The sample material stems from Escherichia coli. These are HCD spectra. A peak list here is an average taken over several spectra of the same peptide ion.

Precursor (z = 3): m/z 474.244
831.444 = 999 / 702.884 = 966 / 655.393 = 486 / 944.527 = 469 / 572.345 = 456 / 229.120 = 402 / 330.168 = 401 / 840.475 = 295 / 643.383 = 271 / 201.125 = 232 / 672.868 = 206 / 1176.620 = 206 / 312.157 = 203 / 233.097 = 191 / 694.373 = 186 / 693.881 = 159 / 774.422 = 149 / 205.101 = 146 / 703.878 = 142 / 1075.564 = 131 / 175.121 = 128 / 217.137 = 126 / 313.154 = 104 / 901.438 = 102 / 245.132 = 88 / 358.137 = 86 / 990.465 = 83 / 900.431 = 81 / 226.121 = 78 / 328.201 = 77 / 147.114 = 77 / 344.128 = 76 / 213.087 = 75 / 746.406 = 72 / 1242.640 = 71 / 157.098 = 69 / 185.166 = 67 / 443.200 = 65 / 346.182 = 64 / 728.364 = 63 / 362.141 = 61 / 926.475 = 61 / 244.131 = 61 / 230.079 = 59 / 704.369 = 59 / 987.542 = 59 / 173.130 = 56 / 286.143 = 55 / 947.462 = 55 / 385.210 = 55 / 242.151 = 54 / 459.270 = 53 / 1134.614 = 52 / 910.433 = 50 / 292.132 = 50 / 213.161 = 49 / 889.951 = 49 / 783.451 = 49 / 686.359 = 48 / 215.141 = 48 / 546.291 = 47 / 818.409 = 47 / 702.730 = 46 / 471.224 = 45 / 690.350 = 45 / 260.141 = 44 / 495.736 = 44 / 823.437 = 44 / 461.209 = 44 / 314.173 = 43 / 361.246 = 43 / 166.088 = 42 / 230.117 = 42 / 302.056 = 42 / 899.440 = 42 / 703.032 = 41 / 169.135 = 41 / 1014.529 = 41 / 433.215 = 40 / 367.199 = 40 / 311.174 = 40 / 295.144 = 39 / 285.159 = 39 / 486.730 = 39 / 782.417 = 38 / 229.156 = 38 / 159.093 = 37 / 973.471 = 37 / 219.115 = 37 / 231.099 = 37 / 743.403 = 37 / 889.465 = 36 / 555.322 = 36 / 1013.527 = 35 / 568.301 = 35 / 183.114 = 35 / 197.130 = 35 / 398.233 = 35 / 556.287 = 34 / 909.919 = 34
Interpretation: VETM(ox)LGMAPNTLK
Reliability: 0.95
PTMs: oxidation on M4 | Formula: C60H105N15O20S2 | Calculated mass: 1419.7102 Da | Order not shown by the fragments: V1-E2, P9-N10, T11-L12
Ions assigned:
y1: 147.114
y3: 361.246
y5: 572.345
y6: 643.383
y7: 774.422
y8: 831.444
y9: 944.527
y10^2+: 546.291
b2: 229.120
b3: 330.168
y5-17: 555.322
b3-18: 312.157
a2: 201.125
internal PNT-18: 295.144
internal PNT: 313.154